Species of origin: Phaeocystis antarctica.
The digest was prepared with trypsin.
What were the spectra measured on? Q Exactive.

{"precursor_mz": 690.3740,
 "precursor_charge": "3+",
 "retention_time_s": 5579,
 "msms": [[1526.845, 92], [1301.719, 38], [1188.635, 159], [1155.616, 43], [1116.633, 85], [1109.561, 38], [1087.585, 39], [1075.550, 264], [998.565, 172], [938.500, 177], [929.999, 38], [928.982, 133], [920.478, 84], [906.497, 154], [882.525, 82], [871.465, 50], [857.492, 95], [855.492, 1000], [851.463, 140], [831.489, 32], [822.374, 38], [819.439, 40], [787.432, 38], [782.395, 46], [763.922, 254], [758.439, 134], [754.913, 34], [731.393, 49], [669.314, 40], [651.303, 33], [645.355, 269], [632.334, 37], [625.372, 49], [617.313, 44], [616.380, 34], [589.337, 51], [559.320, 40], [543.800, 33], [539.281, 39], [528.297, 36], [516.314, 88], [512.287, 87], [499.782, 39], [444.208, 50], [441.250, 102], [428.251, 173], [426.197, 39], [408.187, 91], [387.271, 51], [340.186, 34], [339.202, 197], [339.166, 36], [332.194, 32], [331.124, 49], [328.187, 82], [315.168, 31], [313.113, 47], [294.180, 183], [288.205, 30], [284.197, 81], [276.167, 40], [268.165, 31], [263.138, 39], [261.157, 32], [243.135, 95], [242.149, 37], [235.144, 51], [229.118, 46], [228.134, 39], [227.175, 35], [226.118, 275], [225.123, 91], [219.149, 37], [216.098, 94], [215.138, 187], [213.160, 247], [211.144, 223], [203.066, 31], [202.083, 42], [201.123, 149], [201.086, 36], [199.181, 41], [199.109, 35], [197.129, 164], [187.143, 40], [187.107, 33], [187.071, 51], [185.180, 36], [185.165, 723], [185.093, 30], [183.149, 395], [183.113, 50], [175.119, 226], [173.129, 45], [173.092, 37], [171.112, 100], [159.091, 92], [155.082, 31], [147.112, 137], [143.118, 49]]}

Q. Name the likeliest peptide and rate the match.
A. LVDSQPQLLHSPELAFFK
Certainty: 99%

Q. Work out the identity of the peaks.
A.
147.112  y1 +K
294.180  y2 +F
441.250  y3 +F
512.287  y4 +A
625.372  y5 +L
851.463  y7 +PE
938.500  y8 +S
1075.550  y9 +H
1188.635  y10 +L
1301.719  y11 +L
1526.845  y13 +PQ
763.922  y13²⁺
871.465  y15²⁺ +SQ
928.982  y16²⁺ +D
213.160  b2 +LV
328.187  b3 +D
920.478  y8-H2O
754.913  y13-H2O²⁺
819.439  y14-NH3²⁺
185.165  a2
313.113  DSQ-H2O internal
331.124  DSQ internal
339.202  PQL internal
340.186  PEL internal

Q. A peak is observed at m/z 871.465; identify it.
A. The signal at m/z 871.465 is annotated y15²⁺: the last 15 residues (SQPQLLHSPELAFFK), charge 2+.

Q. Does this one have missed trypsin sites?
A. No missed sites.